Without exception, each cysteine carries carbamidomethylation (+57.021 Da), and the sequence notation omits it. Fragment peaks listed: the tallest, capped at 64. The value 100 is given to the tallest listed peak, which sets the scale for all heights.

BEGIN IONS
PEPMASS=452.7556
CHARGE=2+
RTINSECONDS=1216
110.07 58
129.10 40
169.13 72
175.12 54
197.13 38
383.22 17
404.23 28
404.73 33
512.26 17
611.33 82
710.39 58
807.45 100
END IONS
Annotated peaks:
  175.12 y1
  383.22 y3
  512.26 y4
  611.33 y5
  710.39 y6
  807.45 y7
  404.23 y7^2
  169.13 int PV-CO
  197.13 int PV
  110.07 H immonium
Candidate peptides:
1. PPVVEHAR 0.99
PTMs: none
Monoisotopic mass: 903.4926 Da
Precursor mass error: +4.4 ppm
Matched intensity: 88%
Backbone bonds with an ion: 6 of 7
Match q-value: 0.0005
Protein match: Aggrecan core protein (ACAN, F7C3C6)
Location: 2585-2592
Species: Equus caballus
Neutral mass: 903.497 Da
Order not fixed by the main ion series: H6-A7

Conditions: Derived from Equus caballus. Digested with trypsin. MS used: Q Exactive.